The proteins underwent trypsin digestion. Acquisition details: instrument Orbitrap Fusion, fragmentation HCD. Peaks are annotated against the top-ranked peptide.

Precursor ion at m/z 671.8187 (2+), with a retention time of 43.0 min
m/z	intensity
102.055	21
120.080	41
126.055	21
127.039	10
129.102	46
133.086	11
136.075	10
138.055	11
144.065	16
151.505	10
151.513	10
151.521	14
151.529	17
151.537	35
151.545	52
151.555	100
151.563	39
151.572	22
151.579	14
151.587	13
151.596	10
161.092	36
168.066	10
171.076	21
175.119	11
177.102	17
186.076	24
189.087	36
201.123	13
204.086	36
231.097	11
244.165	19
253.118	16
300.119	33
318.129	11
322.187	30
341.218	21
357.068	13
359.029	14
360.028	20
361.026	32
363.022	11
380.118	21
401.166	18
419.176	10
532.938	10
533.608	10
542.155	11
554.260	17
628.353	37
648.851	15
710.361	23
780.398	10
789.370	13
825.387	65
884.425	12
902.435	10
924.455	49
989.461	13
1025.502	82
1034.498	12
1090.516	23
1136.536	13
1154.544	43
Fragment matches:
102.055,immonium E
120.080,immonium F
161.092,a2
171.076,b2-H2O
189.087,b2
253.118,y2
300.119,b3-H2O
318.129,b3
401.166,b4-H2O
419.176,b4
554.260,y5
710.361,y6
789.370,b7
825.387,y7
924.455,y8
1025.502,y9
1090.516,b10
1136.536,y10-H2O
1154.544,y10
Call: TSETVDRPFGFS
ID confidence: 0.99
Close rivals: n/a
Modified residues: none
Elemental formula: C59H87N15O21
Mass error: +2.0 ppm
Intensity explained: 39%
Precursor neutral mass: 1341.623 Da
Termini: one end was not made by the enzyme